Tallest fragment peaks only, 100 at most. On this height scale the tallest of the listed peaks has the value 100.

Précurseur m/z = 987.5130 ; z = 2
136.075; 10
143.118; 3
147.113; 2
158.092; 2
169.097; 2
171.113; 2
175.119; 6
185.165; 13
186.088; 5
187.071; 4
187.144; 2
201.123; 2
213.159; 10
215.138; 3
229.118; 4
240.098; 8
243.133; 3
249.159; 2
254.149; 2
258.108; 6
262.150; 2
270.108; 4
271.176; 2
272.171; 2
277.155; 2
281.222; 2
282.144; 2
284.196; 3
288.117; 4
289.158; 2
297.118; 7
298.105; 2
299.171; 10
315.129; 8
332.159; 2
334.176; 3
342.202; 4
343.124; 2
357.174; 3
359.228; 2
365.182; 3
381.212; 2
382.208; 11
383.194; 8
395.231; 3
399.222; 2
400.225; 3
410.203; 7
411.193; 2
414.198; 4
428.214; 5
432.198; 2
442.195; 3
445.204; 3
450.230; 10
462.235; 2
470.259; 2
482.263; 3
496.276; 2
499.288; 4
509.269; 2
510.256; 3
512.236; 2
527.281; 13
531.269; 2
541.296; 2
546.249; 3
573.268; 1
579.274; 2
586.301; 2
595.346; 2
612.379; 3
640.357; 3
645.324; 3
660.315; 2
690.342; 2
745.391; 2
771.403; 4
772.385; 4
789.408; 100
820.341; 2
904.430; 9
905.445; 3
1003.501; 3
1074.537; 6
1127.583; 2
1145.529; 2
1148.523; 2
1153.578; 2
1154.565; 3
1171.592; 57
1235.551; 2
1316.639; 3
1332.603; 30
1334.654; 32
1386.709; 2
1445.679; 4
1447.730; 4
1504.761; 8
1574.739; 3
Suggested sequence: IVEQGIYPAVDPLESTSR - 99%
Chemical formula: C87H140N22O30 | Calculated monoisotopic mass: 1973.0106 Da | Mass error: +0.4 ppm | Cleavages seen: 14 of 17 | Neutral mass: 1973.011 Da | Order not fixed by the main ion series: I1-V2, P12-L13, S15-T16
Peak identities:
175.119 y1 +R
262.150 y2 +S
450.230 y4 +ST
579.274 y5 +E
789.408 y7 +PL
904.430 y8 +D
1003.501 y9 +V
1074.537 y10 +A
1171.592 y11 +P
586.301 y11²⁺
1334.654 y12 +Y
1447.730 y13 +I
1504.761 y14 +G
213.159 b2 +IV
342.202 b3 +E
470.259 b4 +Q
527.281 b5 +G
158.092 y1-NH3
771.403 y7-H2O
772.385 y7-NH3
1153.578 y11-H2O
1154.565 y11-NH3
1316.639 y12-H2O
509.269 b5-H2O
510.256 b5-NH3
185.165 a2
499.288 a5
143.118 internal-GI-CO
169.097 internal-PA
171.113 internal-GI
186.088 internal-QG
201.123 internal-VE-CO
215.138 internal-LE-CO
229.118 internal-VE
240.098 internal-EQ-H2O
243.133 internal-LE
249.159 internal-IY-CO
258.108 internal-EQ
277.155 internal-IY
297.118 internal-EQG-H2O
299.171 internal-QGI
315.129 internal-EQG
332.159 internal-YPA
334.176 internal-GIY
357.174 internal-VEQ
383.194 internal-PAVD
414.198 internal-VEQG
428.214 internal-EQGI
462.235 internal-QGIY
136.075 imm(Y)

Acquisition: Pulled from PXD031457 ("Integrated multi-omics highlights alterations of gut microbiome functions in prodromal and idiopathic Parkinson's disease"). Sample conditions: organism: human gut metagenome; material: feces. Cleaved with trypsin. Mass spectrometer used: Q Exactive HF.